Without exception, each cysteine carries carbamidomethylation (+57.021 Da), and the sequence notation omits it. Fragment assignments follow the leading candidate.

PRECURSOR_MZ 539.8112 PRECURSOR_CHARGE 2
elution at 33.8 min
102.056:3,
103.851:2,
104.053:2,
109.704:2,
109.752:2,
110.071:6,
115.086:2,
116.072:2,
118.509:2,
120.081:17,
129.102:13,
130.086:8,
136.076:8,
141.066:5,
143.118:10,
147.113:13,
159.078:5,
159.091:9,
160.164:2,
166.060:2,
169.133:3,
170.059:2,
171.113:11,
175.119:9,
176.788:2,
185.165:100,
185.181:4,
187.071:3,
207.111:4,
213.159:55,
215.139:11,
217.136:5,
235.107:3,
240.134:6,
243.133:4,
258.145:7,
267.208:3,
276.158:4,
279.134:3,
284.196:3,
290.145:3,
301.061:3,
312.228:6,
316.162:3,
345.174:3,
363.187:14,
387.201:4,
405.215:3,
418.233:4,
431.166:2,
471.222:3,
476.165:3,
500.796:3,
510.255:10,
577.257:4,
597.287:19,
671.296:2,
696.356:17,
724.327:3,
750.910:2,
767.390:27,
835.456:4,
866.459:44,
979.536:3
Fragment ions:
* 102.056 = E immonium
* 120.081 = F immonium
* 129.102 = y1-H2O
* 130.086 = y1-NH3
* 143.118 = internal VA-CO
* 147.113 = y1
* 171.113 = internal VA
* 185.165 = a2
* 207.111 = internal SF-CO
* 213.159 = b2
* 235.107 = internal SF
* 258.145 = y2-H2O
* 276.158 = y2
* 284.196 = internal IVA
* 290.145 = y5-H2O^2+
* 312.228 = b3
* 345.174 = y3-H2O
* 363.187 = y3
* 405.215 = internal AVSF
* 510.255 = y4
* 597.287 = y5
* 696.356 = y6
* 767.390 = y7
* 866.459 = y8
* 979.536 = y9
Match: VIVAVSFSEK
Confidence: 0.99
Mods: none
Molecular formula: C50H83N11O15
Theoretical neutral mass: 1077.6070 Da
Precursor mass error: +0.8 ppm
Explained intensity: 73%
Backbone bonds with an ion: 9 of 9
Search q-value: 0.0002
Protein: EGF-like domain-containing protein (LOC106606371, A0A1S3S0Q1)
Protein positions: 342-351
Protein's organism: Salmo salar
Measured neutral mass: 1077.608 Da

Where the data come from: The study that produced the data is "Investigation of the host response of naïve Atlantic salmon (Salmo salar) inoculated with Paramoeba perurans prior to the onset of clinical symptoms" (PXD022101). The sample derives from Salmo salar. The sample: material: blood serum. The digestion used trypsin. Precursors were fragmented using HCD; instrument: Q Exactive.